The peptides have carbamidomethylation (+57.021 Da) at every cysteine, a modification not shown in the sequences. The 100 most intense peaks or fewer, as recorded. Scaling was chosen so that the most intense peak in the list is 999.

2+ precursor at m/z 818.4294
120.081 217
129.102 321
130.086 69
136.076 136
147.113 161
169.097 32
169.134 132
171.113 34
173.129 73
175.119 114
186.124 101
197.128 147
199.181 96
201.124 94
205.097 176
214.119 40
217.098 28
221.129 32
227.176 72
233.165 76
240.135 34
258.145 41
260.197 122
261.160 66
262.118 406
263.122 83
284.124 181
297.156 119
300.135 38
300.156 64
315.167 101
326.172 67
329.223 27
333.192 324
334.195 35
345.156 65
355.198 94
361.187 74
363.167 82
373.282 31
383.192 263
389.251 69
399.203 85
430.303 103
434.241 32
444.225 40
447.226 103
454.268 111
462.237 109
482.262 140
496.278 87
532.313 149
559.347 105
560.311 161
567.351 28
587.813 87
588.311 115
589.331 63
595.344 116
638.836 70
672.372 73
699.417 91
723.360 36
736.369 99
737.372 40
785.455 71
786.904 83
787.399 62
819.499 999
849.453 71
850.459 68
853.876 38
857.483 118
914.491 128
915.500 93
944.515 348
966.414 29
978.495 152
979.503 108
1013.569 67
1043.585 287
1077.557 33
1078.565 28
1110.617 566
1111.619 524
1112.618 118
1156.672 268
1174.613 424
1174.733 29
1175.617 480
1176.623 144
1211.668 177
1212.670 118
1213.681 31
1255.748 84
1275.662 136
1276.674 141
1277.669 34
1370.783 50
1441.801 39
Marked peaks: 175.119 [y1 +R], 389.251 [y3 +TL], 589.331 [y5 +AE], 736.369 [y6 +M(+15.99)], 849.453 [y7 +I], 978.495 [y8 +E], 1077.557 [y9 +V], 1174.613 [y10 +P], 587.813 [y10++], 1275.662 [y11 +T], 205.097 [b2 +FG], 262.118 [b3 +G], 361.187 [b4 +V], 462.237 [b5 +T], 672.372 [y6-CH4SO], 785.455 [y7-CH4SO], 914.491 [y8-CH4SO], 1013.569 [y9-CH4SO], 1110.617 [y10-CH4SO], 1211.668 [y11-CH4SO], 444.225 [b5-H2O], 333.192 [a4], 434.241 [a5], 214.119 [int(GGV)], 240.135 [int(GVT-H2O)], 258.145 [int(GVT)], 315.167 [int(GGVT)], 326.172 [int(PVE)], 355.198 [int(GVTP)], 120.081 [immonium F], 263.122 [b3 isotope], 334.195 [a4 isotope], 588.311 [y10++ isotope], 737.372 [y6 isotope], 850.459 [y7 isotope], 915.500 [y8-CH4SO isotope], 979.503 [y8 isotope], 1078.565 [y9 isotope], 1111.619 [y10-CH4SO isotope], 1112.618 [y10-CH4SO 2nd isotope], 1175.617 [y10 isotope], 1176.623 [y10 2nd isotope], 1212.670 [y11-CH4SO isotope], 1213.681 [y11-CH4SO 2nd isotope], 1276.674 [y11 isotope], 1277.669 [y11 2nd isotope]
Proposed peptide: FGGVTPVEIM(+15.99)AETLR
Match confidence: very high, 99%
Modified residues: oxidation on M10 | Monoisotopic mass: 1634.8338 Da | Share of listed intensity explained: 49% | Backbone bonds with an ion: 11 of 14 | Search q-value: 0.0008 | Protein's organism: Methanothermobacter thermautotrophicus | Residues whose order the peaks leave open: F1-G2, A11-E12, T13-L14

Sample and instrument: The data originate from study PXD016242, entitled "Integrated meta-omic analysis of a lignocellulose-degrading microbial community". Experimental condition: organism: SEM1b microbial consortium (Ruminiclostridium thermocellum, Coprothermobacter proteolyticus, Methanothermobacter thermautotrophicus and others); material: cells from culture; medium: spruce cellulose medium; time: 13 h. The digesting enzyme was trypsin. MS instrument: Q Exactive | fragmentation: HCD.